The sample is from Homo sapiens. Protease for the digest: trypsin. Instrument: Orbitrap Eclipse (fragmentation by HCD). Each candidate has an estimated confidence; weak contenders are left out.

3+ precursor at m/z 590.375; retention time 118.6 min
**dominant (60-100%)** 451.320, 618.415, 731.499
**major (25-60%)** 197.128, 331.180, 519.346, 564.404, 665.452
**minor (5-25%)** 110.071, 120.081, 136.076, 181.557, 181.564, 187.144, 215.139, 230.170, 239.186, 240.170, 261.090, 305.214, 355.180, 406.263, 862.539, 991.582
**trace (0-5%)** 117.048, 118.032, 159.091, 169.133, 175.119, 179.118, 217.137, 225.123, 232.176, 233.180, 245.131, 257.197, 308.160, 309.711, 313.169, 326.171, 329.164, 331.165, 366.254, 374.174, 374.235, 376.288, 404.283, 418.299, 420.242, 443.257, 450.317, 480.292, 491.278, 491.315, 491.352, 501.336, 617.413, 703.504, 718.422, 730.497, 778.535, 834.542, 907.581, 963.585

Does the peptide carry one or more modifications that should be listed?
Yes, specifically a TMTpro tag on the N-terminus and a TMTpro tag on K10.

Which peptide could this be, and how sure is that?
  [TMTpro]-TLVLMEITIK[TMTpro], 99%

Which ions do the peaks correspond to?
618.415 = b3, 731.499 = b4, 451.320 = y1, 519.346 = b2, 665.452 = y3, 197.128 = internal IT-H2O, 564.404 = y2, 991.582 = b6, 862.539 = b5, 305.214 = whole tag, 406.263 = b1, 261.090 = internal ME, 187.144 = internal IT-CO, 215.139 = internal IT, 217.137 = internal LM-CO, 778.535 = y4, 245.131 = internal LM, 374.174 = internal LME, 501.336 = b2-H2O, 491.352 = a2, 703.504 = a4, 963.585 = a6, 834.542 = a5, 907.581 = y5